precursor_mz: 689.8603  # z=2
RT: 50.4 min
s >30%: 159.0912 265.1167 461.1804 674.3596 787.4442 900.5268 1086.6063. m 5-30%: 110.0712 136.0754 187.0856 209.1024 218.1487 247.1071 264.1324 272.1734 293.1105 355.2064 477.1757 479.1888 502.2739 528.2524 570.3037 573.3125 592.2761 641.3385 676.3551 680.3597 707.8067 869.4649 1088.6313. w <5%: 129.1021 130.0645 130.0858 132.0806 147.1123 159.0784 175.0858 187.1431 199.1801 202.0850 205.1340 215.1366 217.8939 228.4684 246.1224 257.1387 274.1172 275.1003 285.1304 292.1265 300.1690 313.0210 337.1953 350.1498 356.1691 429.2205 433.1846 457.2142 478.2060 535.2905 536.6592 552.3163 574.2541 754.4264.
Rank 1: Q[Deamidated]YWLITAFHAK
Estimated confidence: very high, 99%
Chemical formula: C68H95N15O16
Precursor mass error: -1.5 ppm
Source protein: TGF-beta receptor type-2 (TGFBR2, P37173)
Stretches of unproven order: Q1-Y2
Fragment assignments:
y(1)	147.11
y(2)	218.15
y(3)	355.21
y(4)	502.27
y(5)	573.31
y(6)	674.36
y(7)	787.44
y(8)	900.53
y(9)	1086.61
b(2)	293.11
b(3)	479.19
b(4)	592.28
y(1)-H2O	129.10
y(1)-NH3	130.09
y(3)-H2O	337.20
y(9)-NH3(2+)	535.29
b(2)-H2O	275.10
b(3)-H2O	461.18
a(2)	265.12
int IT-CO	187.14
int HA	209.10
int IT	215.14
int WL-CO	272.17
int WL	300.17
int YW	350.15
int AFH	356.17
int TAFH	457.21
Imm-H	110.07
Imm-Y	136.08
Imm-W	159.09

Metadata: Species of origin: Homo sapiens. The proteins underwent trypsin digestion. Spectra were acquired by HCD fragmentation.